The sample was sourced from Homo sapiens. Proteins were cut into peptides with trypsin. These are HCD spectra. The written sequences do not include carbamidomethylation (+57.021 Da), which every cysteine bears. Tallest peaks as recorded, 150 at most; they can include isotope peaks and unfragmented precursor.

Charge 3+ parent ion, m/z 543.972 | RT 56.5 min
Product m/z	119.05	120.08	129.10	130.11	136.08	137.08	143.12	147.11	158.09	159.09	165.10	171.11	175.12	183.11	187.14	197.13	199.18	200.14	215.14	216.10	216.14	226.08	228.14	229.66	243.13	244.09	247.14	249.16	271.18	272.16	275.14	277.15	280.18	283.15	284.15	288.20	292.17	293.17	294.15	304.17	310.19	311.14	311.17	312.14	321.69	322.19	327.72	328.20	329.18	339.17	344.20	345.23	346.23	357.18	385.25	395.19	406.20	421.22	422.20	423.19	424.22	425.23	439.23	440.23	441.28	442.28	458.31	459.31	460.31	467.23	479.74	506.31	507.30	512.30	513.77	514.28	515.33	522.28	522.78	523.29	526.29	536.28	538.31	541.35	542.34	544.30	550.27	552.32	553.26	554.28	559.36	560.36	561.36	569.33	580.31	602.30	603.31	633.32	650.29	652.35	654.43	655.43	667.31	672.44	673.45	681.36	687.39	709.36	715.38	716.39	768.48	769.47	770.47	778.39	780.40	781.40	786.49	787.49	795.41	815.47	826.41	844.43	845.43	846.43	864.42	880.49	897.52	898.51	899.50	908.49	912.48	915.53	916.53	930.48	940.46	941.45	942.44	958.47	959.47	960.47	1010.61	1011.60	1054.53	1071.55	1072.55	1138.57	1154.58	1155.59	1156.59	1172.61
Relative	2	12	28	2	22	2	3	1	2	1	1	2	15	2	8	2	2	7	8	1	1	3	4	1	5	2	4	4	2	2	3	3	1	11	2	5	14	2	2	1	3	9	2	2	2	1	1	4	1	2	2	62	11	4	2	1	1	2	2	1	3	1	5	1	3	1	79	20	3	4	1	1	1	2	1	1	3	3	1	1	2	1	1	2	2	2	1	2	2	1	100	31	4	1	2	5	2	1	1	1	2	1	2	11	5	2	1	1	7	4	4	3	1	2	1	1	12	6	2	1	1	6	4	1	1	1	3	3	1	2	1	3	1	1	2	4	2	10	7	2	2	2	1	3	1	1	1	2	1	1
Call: YKFYLENLTLGIR (highly likely)
Mods: none | Formula: C78H120N18O20 | Theoretical neutral mass: 1628.8926 Da | Matched intensity: 82% | Bonds covered: 11 of 12 | From protein: Signaling lymphocytic activation molecule (SLAMF1, Q13291) | Residues: 96-108 | Measured neutral mass: 1628.894 Da
Fragment annotation: [(120.08, "immonium F"), (136.08, "immonium Y"), (137.08, "immonium Y+i"), (143.12, "LG-CO internal"), (158.09, "y1-NH3"), (171.11, "LG internal"), (175.12, "y1"), (187.14, "LT-CO internal"), (197.13, "LT-H2O internal"), (200.14, "NL-CO internal"), (215.14, "LT internal"), (216.10, "EN-CO internal"), (216.14, "LT internal+i"), (226.08, "EN-H2O internal"), (228.14, "NL internal"), (229.66, "y4(2+)"), (243.13, "LE internal"), (244.09, "EN internal"), (249.16, "YL-CO internal"), (271.18, "y2-NH3"), (275.14, "b2-NH3"), (277.15, "YL internal"), (280.18, "y5(2+)"), (283.15, "FY-CO internal"), (284.15, "FY-CO internal+i"), (288.20, "y2"), (292.17, "b2"), (293.17, "b2+i"), (311.14, "FY internal"), (311.17, "NLT-H2O internal"), (312.14, "FY internal+i"), (327.72, "y6-H2O(2+)"), (328.20, "y3-NH3"), (329.18, "NLT internal"), (339.17, "LEN-H2O internal"), (345.23, "y3"), (346.23, "y3+i"), (357.18, "LEN internal"), (385.25, "LTLG internal"), (406.20, "YLE internal"), (421.22, "b3-H2O"), (424.22, "FYL internal"), (439.23, "b3"), (441.28, "y4-NH3"), (458.31, "y4"), (459.31, "y4+i"), (460.31, "y4+2i"), (479.74, "b7(2+)"), (536.28, "b8(2+)"), (541.35, "y5-H2O"), (552.32, "KFYL internal"), (559.36, "y5"), (560.36, "y5+i"), (561.36, "y5+2i"), (602.30, "b4"), (603.31, "b4+i"), (654.43, "y6-H2O"), (655.43, "y6-H2O+i"), (672.44, "y6"), (673.45, "y6+i"), (687.39, "a5"), (715.38, "b5"), (716.39, "b5+i"), (768.48, "y7-H2O"), (786.49, "y7"), (787.49, "y7+i"), (844.43, "b6"), (845.43, "b6+i"), (897.52, "y8-H2O"), (915.53, "y8"), (930.48, "a7"), (940.46, "b7-H2O"), (941.45, "b7-NH3"), (958.47, "b7"), (959.47, "b7+i"), (960.47, "b7+2i"), (1010.61, "y9-H2O"), (1054.53, "b8-NH3"), (1071.55, "b8"), (1072.55, "b8+i"), (1172.61, "b9")]